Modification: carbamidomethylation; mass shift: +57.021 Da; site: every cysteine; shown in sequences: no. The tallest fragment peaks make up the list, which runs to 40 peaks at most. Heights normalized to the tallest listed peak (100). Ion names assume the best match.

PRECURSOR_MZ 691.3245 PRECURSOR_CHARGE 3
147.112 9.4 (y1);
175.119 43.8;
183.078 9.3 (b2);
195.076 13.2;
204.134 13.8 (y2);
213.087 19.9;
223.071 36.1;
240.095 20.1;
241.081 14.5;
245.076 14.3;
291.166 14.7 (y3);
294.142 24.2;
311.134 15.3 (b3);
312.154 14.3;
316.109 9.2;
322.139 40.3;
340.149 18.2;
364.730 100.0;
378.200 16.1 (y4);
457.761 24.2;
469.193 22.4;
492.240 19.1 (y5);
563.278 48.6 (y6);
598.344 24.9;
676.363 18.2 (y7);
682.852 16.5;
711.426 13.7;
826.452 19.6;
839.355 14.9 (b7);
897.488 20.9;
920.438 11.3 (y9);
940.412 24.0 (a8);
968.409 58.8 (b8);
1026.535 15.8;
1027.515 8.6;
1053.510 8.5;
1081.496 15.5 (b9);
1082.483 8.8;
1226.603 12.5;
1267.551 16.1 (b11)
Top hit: (-17.03)-QAQQERDELADEIANSSGK
Probability correct: 0.99
Modified residues: cyclisation to pyroglutamate on the N-terminus
Theoretical neutral mass: 2070.9454 Da
Share of listed intensity explained: 35%
Cleavages seen: 14 of 18
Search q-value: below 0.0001
From protein: Myosin-9 (Myh9, Q8VDD5)
Organism: Mus musculus
Order not shown by the fragments: Q1-A2, Q4-D7

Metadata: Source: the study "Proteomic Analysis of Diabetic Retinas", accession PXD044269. The biological source of the sample is Mus musculus. Recorded for this sample: strain: C57BL/6J; material: retina; extract: global proteome (no glycan enrichment). Digestion enzyme: trypsin. Mass spectrometer: LTQ Orbitrap Velos. Fragmentation method: HCD.